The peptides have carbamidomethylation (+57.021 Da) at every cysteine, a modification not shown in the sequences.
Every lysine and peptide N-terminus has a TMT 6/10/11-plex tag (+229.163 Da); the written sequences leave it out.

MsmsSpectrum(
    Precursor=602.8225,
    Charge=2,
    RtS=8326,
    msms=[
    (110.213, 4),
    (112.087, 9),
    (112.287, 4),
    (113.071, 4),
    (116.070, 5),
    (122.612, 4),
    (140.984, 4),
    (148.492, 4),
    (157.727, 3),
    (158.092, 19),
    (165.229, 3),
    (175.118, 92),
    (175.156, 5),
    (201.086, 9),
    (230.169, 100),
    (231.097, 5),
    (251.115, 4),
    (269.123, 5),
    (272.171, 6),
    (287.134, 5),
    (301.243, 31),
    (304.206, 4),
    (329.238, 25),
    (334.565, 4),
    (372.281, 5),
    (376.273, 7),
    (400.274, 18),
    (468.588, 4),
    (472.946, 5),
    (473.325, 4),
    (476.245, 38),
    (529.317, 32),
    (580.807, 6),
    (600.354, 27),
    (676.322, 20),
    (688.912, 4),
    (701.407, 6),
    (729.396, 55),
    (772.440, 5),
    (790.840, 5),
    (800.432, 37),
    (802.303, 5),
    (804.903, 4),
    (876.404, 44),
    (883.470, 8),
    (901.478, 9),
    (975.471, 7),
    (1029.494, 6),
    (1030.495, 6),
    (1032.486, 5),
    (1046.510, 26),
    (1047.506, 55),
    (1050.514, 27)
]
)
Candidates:
1) VAEAEATER 0.99
Formula: C47[13C]4H86N13[15N]O19
Calculated mass: 1203.6298 Da
Intensity explained: 71%
Backbone bonds with an ion: 8 of 8
Interpreted peaks: 112.087: Imm-R-NH3, 158.092: y1-NH3, 175.118: y1, 201.086: internal AE, 230.169: tag ion, 231.097: internal TE, 287.134: y2-NH3, 301.243: a1, 329.238: b1, 372.281: a2, 400.274: b2, 476.245: y4, 529.317: b3, 600.354: b4, 676.322: y6, 729.396: b5, 772.440: a6, 800.432: b6, 876.404: y8, 883.470: b7-H2O, 901.478: b7

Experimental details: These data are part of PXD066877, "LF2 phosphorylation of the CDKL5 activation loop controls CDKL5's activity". Sample species: Chlamydomonas reinhardtii. Flagella proteins separated by SDS-PAGE, in-gel trypsin digestion, TMT 6-plex labelling, high-pH reversed-phase fractionation (8 fractions) or Fe-NTA phosphopeptide enrichment; nanoLC C18 on Q Exactive Plus or Orbitrap Fusion. The sample: method: TMT 6-plex, Q Exactive Plus. The proteins had been digested by trypsin. Fragmentation type: HCD.